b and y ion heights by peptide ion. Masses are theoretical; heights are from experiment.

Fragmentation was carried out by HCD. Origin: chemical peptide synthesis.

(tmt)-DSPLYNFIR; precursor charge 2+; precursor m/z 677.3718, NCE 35
(175.119 10000) "y1"
(288.203 900) "y2"
(345.197 7900) "b1"
(432.229 3301) "b2"
(435.271 700) "y3"
(529.282 200) "b3"
(549.314 500) "y4"
(642.366 4600) "b4"
(712.378 600) "y5"
(805.429 1700) "b5"
(825.462 200) "y6"
(919.472 3401) "b6"
(922.515 1899) "y7"
(1009.547 4099) "y8"
(1066.541 2000) "b7"
(1179.625 800) "b8"

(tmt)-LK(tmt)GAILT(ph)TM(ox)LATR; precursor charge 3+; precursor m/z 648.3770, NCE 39
(175.119 5801) "y1"
(276.167 800) "y2"
(343.254 1899) "b1"
(347.204 1400) "y3"
(350.760 1899) "b2²⁺"
(379.270 1801) "b3²⁺"
(414.789 10000) "b4²⁺"
(460.288 1600) "y4"
(471.331 9800) "b5²⁺"
(527.873 6099) "b6²⁺"
(607.323 400) "y5"
(708.371 900) "y6"
(828.571 700) "b4"
(941.655 500) "b5"
(1054.739 300) "b6"

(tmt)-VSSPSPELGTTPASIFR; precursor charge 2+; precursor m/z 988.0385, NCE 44
(175.119 6802) "y1"
(322.187 1801) "y2"
(329.239 10000) "b1"
(416.271 8301) "b2"
(435.271 700) "y3"
(503.303 5498) "b3"
(522.303 1300) "y4"
(600.355 300) "b4"
(687.387 5098) "b5"
(690.393 3999) "y6"
(791.441 800) "y7"
(892.489 400) "y8"
(913.483 3799) "b7"
(949.510 1899) "y9"
(1026.567 800) "b8"
(1062.594 2600) "y10"
(1083.588 1100) "b9"
(1191.637 700) "y11"
(1288.690 1700) "y12"
(1375.722 300) "y13"
(1472.774 1200) "y14"
(1646.838 600) "y16"

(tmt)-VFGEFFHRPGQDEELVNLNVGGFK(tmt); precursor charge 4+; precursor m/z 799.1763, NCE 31
(329.239 200) "b1"
(368.731 200) "y5²⁺"
(376.276 1600) "y1"
(523.344 1000) "y2"
(547.287 100) "b7²⁺"
(549.614 200) "b12³⁺"
(580.366 2300) "y3"
(592.628 200) "b13³⁺"
(625.338 900) "b8²⁺"
(635.642 2300) "b14³⁺"
(637.387 10000) "y4"
(662.371 200) "b4"
(673.337 3301) "b15³⁺"
(706.360 1400) "b16³⁺"
(736.456 1801) "y5"
(744.374 4299) "b17³⁺"
(766.404 200) "b11²⁺"
(782.069 1600) "b18³⁺"
(809.440 200) "b5"
(820.083 1500) "b19³⁺"
(823.917 800) "b12²⁺"
(850.498 2100) "y6"
(853.106 1400) "b20³⁺"
(872.113 100) "b21³⁺"
(888.439 400) "b13²⁺"
(952.960 2600) "b14²⁺"
(956.508 200) "b6"
(963.582 300) "y7"
(1009.502 3501) "b15²⁺"
(1059.036 2800) "b16²⁺"
(1077.625 400) "y8"
(1093.567 100) "b7"
(1116.058 2900) "b17²⁺"
(1119.595 100) "y18²⁺"
(1172.600 800) "b18²⁺"
(1229.621 1000) "b19²⁺"
(1249.668 100) "b8"

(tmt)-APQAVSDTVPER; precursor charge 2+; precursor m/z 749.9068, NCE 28
(175.119 2300) "y1"
(301.207 10000) "b1"
(398.260 200) "b2"
(401.214 1899) "y3"
(500.283 600) "y4"
(526.319 500) "b3"
(597.356 800) "b4"
(599.807 1600) "y11²⁺"
(601.330 6099) "y5"
(696.424 1000) "b5"
(716.357 300) "y6"
(783.456 200) "b6"
(803.389 900) "y7"
(898.483 3301) "b7"
(902.458 500) "y8"
(973.495 600) "y9"
(999.531 500) "b8"
(1098.599 1100) "b9"
(1101.553 100) "y10"
(1198.606 3799) "y11"
(1324.695 400) "b11"

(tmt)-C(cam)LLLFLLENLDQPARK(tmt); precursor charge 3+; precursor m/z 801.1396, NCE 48
(350.737 500) "y4²⁺"
(376.276 3999) "y1"
(390.201 10000) "b1"
(414.766 1400) "y5²⁺"
(472.280 300) "y6²⁺"
(503.285 6802) "b2"
(532.377 200) "y2"
(603.414 200) "y3"
(616.369 7300) "b3"
(700.467 700) "y4"
(729.453 5200) "b4"
(828.525 1300) "y5"
(876.521 2100) "b5"
(943.552 200) "y6"
(989.606 500) "b6"
(1170.679 200) "y8"
(1299.722 200) "y9"
(1412.806 100) "y10"

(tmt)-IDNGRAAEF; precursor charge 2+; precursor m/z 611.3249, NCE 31
(166.086 1000) "y1"
(295.129 500) "y2"
(343.254 1700) "b1"
(393.227 3000) "b5²⁺"
(428.746 600) "b6²⁺"
(458.281 7500) "b2"
(464.264 1200) "b7²⁺"
(528.785 8301) "b8²⁺"
(572.324 800) "b3"
(593.304 200) "y5"
(629.346 900) "b4"
(650.326 800) "y6"
(764.369 10000) "y7"
(879.396 4099) "y8"

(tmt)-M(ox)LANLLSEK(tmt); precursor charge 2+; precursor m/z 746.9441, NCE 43
(376.276 10000) "y1"
(377.206 3601) "b1"
(490.290 1000) "b2"
(502.303 200) "y7²⁺"
(505.318 3601) "y2"
(561.327 500) "b3"
(592.350 7998) "y3"
(675.370 800) "b4"
(705.434 3999) "y4"
(788.454 500) "b5"
(818.518 1600) "y5"
(932.561 1600) "y6"
(1003.599 1899) "y7"
(1116.683 1100) "y8"